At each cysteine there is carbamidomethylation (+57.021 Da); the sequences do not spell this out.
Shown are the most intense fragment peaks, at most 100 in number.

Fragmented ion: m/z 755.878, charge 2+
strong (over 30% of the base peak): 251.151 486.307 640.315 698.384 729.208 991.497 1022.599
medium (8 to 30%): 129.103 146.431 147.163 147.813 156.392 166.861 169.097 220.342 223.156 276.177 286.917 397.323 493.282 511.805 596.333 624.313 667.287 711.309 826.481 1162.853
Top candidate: NDDGSPVKPDLPTR (0.90)
Bond coverage: 4 of 13; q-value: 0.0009; Source protein: Signal recognition particle 19 kDa protein (LOC113500673, A0A7E5WA30); Residues: 92-105; Organism: Trichoplusia ni; Residues whose order the peaks leave open: N1-S5, P6-V7, P9-D10, L11-R14
Peak assignments: 698.384: y6, 1022.599: y9, 486.307: y4, 826.481: y7, 511.805: y9 2+

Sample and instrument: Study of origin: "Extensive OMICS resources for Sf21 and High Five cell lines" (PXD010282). The study's record names Spodoptera frugiperda and Trichoplusia ni. Conditions of this sample: strain: High Five; material: cells; extract: tryptic peptides, high pH reversed-phase prefractionated; method: MaxQuant Andromeda peak list, HCD FTMS. Protease for the digest: trypsin. Charge deconvolution was applied to those fragments whose charge was readable.